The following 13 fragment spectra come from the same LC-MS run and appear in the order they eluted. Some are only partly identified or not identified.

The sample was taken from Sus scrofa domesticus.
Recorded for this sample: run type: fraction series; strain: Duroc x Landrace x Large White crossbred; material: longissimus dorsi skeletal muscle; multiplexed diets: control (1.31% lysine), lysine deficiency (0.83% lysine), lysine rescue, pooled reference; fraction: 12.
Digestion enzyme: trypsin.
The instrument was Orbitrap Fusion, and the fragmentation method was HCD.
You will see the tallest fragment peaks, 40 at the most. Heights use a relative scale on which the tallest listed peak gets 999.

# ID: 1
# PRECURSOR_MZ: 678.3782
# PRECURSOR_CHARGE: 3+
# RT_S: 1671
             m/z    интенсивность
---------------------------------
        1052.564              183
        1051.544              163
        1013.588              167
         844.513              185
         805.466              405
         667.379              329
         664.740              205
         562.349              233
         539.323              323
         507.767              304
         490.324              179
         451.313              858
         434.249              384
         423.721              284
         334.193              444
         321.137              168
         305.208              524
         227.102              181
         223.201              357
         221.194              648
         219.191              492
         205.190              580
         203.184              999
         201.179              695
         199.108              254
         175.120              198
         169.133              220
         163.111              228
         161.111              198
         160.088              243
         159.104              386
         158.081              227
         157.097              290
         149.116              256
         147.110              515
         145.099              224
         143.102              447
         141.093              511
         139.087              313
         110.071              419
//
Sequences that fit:
  [iTRAQ8plex]-PHQYP[Oxidation]ALTPEQK[iTRAQ8plex] - 0.25
Interpreted peaks: immonium H 110.071, b3^2+ 334.193, y1 451.313, b6^2+ 507.767, b2 539.323, y2-17 562.349, b3 667.379, y4 805.466

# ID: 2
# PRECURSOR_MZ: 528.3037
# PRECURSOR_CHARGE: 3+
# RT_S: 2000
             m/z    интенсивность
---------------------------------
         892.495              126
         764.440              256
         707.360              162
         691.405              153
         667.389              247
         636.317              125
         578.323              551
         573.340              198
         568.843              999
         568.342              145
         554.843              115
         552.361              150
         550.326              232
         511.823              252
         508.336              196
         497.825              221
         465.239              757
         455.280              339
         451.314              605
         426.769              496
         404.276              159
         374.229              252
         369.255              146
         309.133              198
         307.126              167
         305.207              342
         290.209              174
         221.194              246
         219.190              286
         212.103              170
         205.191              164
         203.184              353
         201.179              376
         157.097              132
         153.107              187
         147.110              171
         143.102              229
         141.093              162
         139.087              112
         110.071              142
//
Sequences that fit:
  [iTRAQ8plex]-C[Carbamidomethyl]IIPNETK[iTRAQ8plex] - 0.50
  [iTRAQ8plex]-C[Carbamidomethyl]LIPNETK[iTRAQ8plex] - 0.50
The sequence fits with Ile and with Leu.
Interpreted peaks (best match): tag ion 305.207, y1 451.314, b1 465.239, a2 550.326, y2 552.361, b2 578.323, b3 691.405, y5 892.495

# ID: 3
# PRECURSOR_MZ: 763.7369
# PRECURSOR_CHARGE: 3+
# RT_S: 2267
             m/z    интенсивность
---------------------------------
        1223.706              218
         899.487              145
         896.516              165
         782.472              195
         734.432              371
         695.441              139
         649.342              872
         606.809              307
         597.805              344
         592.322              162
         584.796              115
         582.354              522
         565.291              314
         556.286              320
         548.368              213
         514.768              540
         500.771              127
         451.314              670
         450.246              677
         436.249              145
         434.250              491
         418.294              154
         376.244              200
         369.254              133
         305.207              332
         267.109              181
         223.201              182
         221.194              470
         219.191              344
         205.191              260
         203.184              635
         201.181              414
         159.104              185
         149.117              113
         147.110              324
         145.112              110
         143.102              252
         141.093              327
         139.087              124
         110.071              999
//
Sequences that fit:
  [iTRAQ8plex]-ESAGIHETTYNSIMK[iTRAQ8plex] - 0.99
Mass error: -1.9 ppm
Bonds covered: 11 of 14
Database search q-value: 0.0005
Interpreted peaks: immonium H 110.071, internal HE 267.109, b1 434.250, b6^2+ 450.246, y1 451.314, b7^2+ 514.768, b8-18^2+ 556.286, b8^2+ 565.291, y2 582.354, b3 592.322, b9-18^2+ 606.809, b4 649.342, y3 695.441, y4 782.472, y5 896.516, b6 899.487

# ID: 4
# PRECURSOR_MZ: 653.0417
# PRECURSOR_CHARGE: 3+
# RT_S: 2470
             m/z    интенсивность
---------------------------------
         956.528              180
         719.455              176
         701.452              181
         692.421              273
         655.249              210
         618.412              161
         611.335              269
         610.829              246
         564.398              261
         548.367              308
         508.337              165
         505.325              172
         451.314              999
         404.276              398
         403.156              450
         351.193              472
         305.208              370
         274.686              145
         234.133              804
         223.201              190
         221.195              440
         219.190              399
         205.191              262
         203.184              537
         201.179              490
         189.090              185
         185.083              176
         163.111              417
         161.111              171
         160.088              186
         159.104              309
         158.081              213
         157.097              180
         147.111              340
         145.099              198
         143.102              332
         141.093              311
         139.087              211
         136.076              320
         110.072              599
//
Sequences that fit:
  [iTRAQ8plex]-VTLTPE[Dehydrated]EEAHLK[iTRAQ8plex] - 0.30
  [iTRAQ8plex]-VTLTPEE[Dehydrated]EAHLK[iTRAQ8plex] - 0.30
  [iTRAQ8plex]-VTLTPEEE[Dehydrated]AHLK[iTRAQ8plex] - 0.30
Same sequence; the site is what is uncertain.
Interpreted peaks (best match): immonium H 110.072, tag ion 305.208, b1 404.276, y1 451.314, b2 505.325, y2 564.398, y8-18^2+ 610.829, y8-18^2+ iso1 611.335, b3 618.412, y3 701.452, b4 719.455

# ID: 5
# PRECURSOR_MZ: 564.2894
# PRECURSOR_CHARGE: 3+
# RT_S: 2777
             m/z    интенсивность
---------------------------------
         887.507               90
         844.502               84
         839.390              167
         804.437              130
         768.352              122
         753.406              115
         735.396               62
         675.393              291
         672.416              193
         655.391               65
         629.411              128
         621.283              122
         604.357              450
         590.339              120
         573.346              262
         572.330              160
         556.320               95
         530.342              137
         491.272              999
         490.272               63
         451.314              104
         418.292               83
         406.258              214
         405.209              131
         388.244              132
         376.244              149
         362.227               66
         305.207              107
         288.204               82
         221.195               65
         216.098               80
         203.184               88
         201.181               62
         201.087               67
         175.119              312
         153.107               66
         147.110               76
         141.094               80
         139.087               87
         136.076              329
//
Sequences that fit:
  [iTRAQ8plex]-TPSYVAFTDTER - 0.99
Mass error: -3.1 ppm
Bonds covered: 8 of 11
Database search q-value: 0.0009
Interpreted peaks: immonium Y 136.076, y1 175.119, y3 405.209, b1 406.258, b3-18 572.330, b3 590.339, y5 621.283, b4-18 735.396, b4 753.406, y6 768.352, y7 839.390

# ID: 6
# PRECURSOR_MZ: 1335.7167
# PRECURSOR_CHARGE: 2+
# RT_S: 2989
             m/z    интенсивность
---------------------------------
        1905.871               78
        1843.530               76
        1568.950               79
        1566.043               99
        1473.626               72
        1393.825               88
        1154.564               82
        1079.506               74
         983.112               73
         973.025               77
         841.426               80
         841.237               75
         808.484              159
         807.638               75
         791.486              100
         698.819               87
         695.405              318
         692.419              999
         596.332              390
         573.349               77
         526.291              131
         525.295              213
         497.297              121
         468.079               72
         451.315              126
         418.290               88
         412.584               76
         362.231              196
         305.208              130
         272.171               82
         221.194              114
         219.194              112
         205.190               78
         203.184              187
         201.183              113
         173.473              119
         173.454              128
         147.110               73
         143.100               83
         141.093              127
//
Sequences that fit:
  [iTRAQ8plex]-GYAVLGGEAGSQEVQQVPGSK[iTRAQ8plex] with an M+1 precursor - 0.85
Bonds covered: 8 of 20
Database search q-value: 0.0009
Interpreted peaks: b1 362.231, y1 451.315, a2 497.297, b2 525.295, b3 596.332, y4 692.419, b4 695.405, y5 791.486, b5 808.484

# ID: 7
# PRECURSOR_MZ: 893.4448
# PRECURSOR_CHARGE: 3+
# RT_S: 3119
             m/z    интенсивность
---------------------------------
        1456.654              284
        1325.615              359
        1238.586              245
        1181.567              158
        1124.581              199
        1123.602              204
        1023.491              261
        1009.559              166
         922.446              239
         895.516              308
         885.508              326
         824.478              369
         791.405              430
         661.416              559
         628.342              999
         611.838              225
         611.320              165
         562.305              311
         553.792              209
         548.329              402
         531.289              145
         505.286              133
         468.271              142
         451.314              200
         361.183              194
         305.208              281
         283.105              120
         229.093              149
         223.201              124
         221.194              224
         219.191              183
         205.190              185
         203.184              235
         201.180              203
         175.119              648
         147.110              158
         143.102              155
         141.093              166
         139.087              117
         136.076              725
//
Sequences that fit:
  K[iTRAQ8plex]DLYANNVMSGGTTMYPGIADR - 0.98
Mass error: -0.8 ppm
Bonds covered: 17 of 21
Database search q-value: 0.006
Interpreted peaks: immonium Y 136.076, y1 175.119, internal NN 229.093, y3 361.183, b6^2+ 505.286, y5 531.289, b2 548.329, b7-17^2+ 553.792, b7^2+ 562.305, y6-17 611.320, b8^2+ 611.838, y6 628.342, b3 661.416, y7 791.405, b4 824.478, b5 895.516, y8 922.446, b6 1009.559, y9 1023.491, b7 1123.602, y11 1181.567, y12 1238.586, y13 1325.615, y14 1456.654

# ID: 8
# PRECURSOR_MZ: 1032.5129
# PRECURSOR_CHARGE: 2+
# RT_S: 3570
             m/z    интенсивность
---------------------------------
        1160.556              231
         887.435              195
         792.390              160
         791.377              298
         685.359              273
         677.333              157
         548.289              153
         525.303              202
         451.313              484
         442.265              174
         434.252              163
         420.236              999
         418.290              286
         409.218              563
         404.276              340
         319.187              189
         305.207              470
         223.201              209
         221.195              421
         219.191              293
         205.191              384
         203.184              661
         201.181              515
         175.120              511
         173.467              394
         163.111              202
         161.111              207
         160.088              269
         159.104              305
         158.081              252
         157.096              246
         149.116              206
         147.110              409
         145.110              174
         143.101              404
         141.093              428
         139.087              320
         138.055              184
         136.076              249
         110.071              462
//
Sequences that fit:
  [iTRAQ8plex]-N[Deamidated]QENISSVLYSDSFR - 0.99
Mass error: -0.1 ppm
Bonds covered: 8 of 14
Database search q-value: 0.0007
Interpreted peaks: immonium Y 136.076, y1 175.120, y3 409.218, b1 420.236, b2 548.289, b3 677.333, b4 791.377, y7 887.435, y10 1160.556

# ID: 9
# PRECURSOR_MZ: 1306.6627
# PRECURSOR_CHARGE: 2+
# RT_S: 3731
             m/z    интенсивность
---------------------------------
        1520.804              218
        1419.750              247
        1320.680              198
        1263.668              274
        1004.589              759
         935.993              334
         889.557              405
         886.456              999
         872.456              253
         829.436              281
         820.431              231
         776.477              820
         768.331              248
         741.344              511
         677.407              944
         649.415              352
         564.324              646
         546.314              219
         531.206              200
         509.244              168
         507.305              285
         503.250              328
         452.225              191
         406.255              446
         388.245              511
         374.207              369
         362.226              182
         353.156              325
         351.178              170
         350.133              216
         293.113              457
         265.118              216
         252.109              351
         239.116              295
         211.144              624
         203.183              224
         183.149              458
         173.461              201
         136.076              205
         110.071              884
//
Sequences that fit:
  [iTRAQ8plex]-TTGIVLDTGDGVTHTVPIYEGY - 0.90
Mass error: -8.3 ppm
Bonds covered: 9 of 21
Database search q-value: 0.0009
Interpreted peaks: immonium H 110.071, immonium Y 136.076, internal PI-28 183.149, internal PI 211.144, internal YE-28 265.118, internal YE 293.113, y3-18 350.133, internal PIY 374.207, b1 406.255, internal PIYE 503.250, b2 507.305, y4 531.206, b3-18 546.314, b3 564.324, a4 649.415, b4 677.407, y6 741.344, b5 776.477, b6 889.557, b7 1004.589

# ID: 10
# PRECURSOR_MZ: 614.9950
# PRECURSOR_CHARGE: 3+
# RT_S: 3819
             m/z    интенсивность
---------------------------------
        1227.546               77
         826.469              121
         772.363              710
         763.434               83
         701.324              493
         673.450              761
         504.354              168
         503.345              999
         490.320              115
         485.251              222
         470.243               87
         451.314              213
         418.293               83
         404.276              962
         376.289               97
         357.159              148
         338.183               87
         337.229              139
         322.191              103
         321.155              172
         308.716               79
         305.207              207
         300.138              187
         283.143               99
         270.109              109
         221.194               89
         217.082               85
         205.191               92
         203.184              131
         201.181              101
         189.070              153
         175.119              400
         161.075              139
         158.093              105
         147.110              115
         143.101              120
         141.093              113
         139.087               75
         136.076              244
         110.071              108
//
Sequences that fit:
  [iTRAQ8plex]-VVIGMD[Dehydrated]VAASEFYR - 0.85
Mass error: -1.1 ppm
Bonds covered: 9 of 13
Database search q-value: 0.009
Interpreted peaks: immonium Y 136.076, y1-17 158.093, internal GM-28 161.075, y1 175.119, internal GM 189.070, internal SE 217.082, y2-17 321.155, y2 338.183, a1 376.289, b1 404.276, y3 485.251, b2 503.345, b4 673.450, y5 701.324, y6 772.363, y11 1227.546

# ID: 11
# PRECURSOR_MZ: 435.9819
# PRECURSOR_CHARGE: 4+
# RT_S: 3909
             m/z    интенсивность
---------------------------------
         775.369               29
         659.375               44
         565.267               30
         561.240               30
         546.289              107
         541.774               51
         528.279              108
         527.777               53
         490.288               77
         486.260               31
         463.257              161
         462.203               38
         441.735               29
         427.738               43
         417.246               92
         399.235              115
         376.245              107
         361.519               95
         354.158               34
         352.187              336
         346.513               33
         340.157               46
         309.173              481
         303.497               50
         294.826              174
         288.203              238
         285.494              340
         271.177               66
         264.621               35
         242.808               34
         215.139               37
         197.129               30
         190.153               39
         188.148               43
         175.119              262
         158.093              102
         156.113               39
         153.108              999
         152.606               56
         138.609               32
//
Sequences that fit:
  [iTRAQ8plex]-ANLLQAEIEELR + a calcium ion in place of two protons (+37.947 Da) (site open) - 0.90
Interpreted peaks: y1-17 158.093, y1 175.119, y2-17 271.177, y2 288.203, y3-18 399.235, y3 417.246, b2 490.288, y4-18 528.279, y4 546.289, y5 659.375

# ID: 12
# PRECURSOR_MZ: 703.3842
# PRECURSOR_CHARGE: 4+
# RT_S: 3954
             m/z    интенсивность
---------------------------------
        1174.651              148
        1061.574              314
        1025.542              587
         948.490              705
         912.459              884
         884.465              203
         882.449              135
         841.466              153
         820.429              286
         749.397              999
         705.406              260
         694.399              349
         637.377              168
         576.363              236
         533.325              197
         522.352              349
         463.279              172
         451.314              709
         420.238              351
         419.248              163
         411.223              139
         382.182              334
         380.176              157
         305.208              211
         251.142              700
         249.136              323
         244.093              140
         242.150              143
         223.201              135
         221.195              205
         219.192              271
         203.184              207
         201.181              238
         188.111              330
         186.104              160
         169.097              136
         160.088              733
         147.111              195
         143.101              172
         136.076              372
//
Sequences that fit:
  [iTRAQ8plex]-GTLEDQIISANPLLEAFGN[Deamidated]AK[iTRAQ8plex] - 0.99
Mass error: -8.7 ppm
Bonds covered: 12 of 20
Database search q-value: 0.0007
Interpreted peaks: internal GN[Deamidated]A 244.093, tag ion 305.208, y1 451.314, b2 463.279, y2 522.352, b3 576.363, y3 637.377, y4 694.399, b4 705.406, b5 820.429, y5 841.466, b6 948.490, b7 1061.574, b8 1174.651

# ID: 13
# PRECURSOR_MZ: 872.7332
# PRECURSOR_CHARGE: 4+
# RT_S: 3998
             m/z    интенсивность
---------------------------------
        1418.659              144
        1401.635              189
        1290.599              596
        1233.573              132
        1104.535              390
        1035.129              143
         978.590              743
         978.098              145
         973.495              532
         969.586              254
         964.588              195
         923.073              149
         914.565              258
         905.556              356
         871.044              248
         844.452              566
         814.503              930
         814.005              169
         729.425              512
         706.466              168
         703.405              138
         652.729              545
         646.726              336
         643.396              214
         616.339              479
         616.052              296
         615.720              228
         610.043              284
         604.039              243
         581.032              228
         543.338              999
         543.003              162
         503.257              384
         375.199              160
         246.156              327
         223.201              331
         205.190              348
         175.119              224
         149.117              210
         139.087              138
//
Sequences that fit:
  [iTRAQ8plex]-K[iTRAQ8plex]K[iTRAQ8plex]LETDISQIQGEMEDIIQEAR with an M+1 precursor - 0.99
Bonds covered: 17 of 21
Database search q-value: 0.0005
Interpreted peaks: y1 175.119, y2 246.156, y3 375.199, y4 503.257, b6^3+ 543.338, b7^3+ 581.032, b8^3+ 610.043, y5 616.339, b9^3+ 652.729, b4^2+ 706.466, y6 729.425, b6^2+ 814.503, y7 844.452, b7^2+ 871.044, b8-18^2+ 905.556, b8^2+ 914.565, b9-18^2+ 969.586, y8 973.495, b9^2+ 978.590, b10^2+ 1035.129, y9 1104.535, y10 1233.573, y11 1290.599, y12-17 1401.635, y12 1418.659